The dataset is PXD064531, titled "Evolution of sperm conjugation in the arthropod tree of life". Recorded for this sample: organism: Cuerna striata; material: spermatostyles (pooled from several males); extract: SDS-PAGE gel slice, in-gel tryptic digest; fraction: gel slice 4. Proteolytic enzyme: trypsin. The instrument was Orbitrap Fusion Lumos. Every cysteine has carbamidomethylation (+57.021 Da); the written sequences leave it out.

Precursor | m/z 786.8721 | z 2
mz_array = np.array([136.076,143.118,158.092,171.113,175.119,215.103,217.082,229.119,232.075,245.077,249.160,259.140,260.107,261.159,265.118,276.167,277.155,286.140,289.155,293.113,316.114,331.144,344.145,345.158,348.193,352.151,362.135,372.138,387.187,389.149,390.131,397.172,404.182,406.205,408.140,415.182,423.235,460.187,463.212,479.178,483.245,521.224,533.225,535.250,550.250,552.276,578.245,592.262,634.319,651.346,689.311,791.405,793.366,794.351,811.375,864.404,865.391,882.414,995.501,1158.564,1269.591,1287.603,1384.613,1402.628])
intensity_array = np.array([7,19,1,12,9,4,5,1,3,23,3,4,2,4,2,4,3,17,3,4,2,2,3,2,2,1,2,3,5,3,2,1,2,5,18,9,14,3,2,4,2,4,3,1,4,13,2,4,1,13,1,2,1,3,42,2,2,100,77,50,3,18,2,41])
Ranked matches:
#1 AVDEYLACVEFTR - firm, 99%
Modifications: only the fixed ones
Chemical formula: C69H105N17O23S
Precursor mass error: +0.4 ppm
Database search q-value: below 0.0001
From protein: Uncharacterized protein (g.15525, A0A1B6F860)
Protein positions: 108-120
Stretches of unproven order: A1-V2
Ions assigned:
175.119 y1
276.167 y2
423.235 y3
552.276 y4
651.346 y5
811.375 y6
882.414 y7
995.501 y8
1158.564 y9
1287.603 y10
1402.628 y11
171.113 b2
286.140 b3
415.182 b4
578.245 b5
158.092 y1-NH3
259.140 y2-NH3
406.205 y3-NH3
535.250 y4-NH3
634.319 y5-NH3
793.366 y6-H2O
794.351 y6-NH3
864.404 y7-H2O
865.391 y7-NH3
1269.591 y10-H2O
1384.613 y11-H2O
397.172 b4-H2O
143.118 a2
387.187 a4
550.250 a5
215.103 int(VD)
217.082 int(DE-CO)
229.119 int(VE)
232.075 int(AC)
245.077 int(DE)
249.160 int(YL-CO)
260.107 int(CV)
265.118 int(EY-CO)
277.155 int(YL)
293.113 int(EY)
331.144 int(ACV)
344.145 int(VDE)
345.158 int(LAC)
348.193 int(YLA)
389.149 int(CVE)
390.131 int(DEY-H2O)
408.140 int(DEY)
460.187 int(ACVE)
521.224 int(DEYL)
136.076 Y immonium